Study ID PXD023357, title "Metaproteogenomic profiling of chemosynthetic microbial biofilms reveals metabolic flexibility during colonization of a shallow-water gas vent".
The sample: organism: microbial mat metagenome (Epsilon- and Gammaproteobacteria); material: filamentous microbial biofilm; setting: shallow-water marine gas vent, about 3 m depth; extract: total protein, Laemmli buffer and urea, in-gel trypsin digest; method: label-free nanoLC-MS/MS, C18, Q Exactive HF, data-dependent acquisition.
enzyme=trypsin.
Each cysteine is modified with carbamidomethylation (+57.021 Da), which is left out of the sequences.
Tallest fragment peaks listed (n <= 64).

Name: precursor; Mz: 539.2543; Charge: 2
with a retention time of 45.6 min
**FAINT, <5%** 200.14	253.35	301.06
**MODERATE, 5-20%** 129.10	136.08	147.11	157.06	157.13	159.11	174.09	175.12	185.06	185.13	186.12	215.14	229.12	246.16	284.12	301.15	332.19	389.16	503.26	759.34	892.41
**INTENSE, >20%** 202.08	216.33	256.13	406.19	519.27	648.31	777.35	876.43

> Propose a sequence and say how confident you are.
* SNVEELCAR | secure, 99%

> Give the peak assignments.
y(1) at 175.12 | y(2) at 246.16 | y(3) at 406.19 | y(4) at 519.27 | y(5) at 648.31 | y(6) at 777.35 | y(7) at 876.43 | b(2) at 202.08 | b(3) at 301.15 | y(3)-NH3 at 389.16 | y(6)-H2O at 759.34 | b(2)-NH3 at 185.06 | b(3)-NH3 at 284.12 | a(2) at 174.09 | internal-VE at 229.12